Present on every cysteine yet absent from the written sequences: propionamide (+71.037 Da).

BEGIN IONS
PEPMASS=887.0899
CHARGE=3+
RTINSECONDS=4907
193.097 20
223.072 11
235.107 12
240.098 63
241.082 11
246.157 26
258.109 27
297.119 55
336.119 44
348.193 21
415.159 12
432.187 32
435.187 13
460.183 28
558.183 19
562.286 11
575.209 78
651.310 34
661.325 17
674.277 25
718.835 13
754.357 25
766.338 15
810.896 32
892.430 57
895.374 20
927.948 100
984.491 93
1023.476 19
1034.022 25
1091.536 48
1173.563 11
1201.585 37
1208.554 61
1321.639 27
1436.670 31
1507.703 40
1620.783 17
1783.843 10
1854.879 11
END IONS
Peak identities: [(235.107, "internal AY"), (240.098, "b2-18"), (241.082, "b2-17"), (246.157, "y2"), (258.109, "b2"), (297.119, "b3-18"), (336.119, "internal GYD"), (348.193, "internal IAY"), (435.187, "internal GYDV"), (460.183, "b4-18"), (575.209, "b5-18"), (651.310, "y5"), (661.325, "y11(2+)"), (674.277, "b6-18"), (718.835, "y12(2+)"), (754.357, "y13(2+)"), (766.338, "y6"), (810.896, "y14(2+)"), (892.430, "y15(2+)"), (895.374, "y7"), (927.948, "y16(2+)"), (984.491, "y17(2+)"), (1023.476, "y8"), (1034.022, "y18(2+)"), (1091.536, "y19(2+)"), (1201.585, "y21(2+)"), (1208.554, "y10"), (1321.639, "y11"), (1436.670, "y12"), (1507.703, "y13"), (1620.783, "y14"), (1783.843, "y15"), (1854.879, "y16")]
Proposed sequence: EQGYDVIAYLAN[Deamidated]IGQKEDFEEAR
Certainty: 99%
Mods: deamidation on N12
Formula: C117H175N29O42
Error: +1.1 ppm
Backbone bonds with an ion: 16 of 22
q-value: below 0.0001
From protein: Argininosuccinate synthase (ASS1, P14568)
Position in protein: 26-48
Protein's organism: Bos taurus
Observed mass: 2658.248 Da
Residues the ladder does not order: E1-Q2, G3-Y4, G14-Q15, F19-E21, A22-R23

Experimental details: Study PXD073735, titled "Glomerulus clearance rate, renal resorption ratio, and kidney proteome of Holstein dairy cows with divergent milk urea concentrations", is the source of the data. The sample was obtained from Bos taurus. Sample details: strain: German Holstein; material: kidney cortex and medulla; medium: total mixed ration, 15% crude protein. Proteins were proteolysed with trypsin. Acquisition instrument: Q Exactive HF.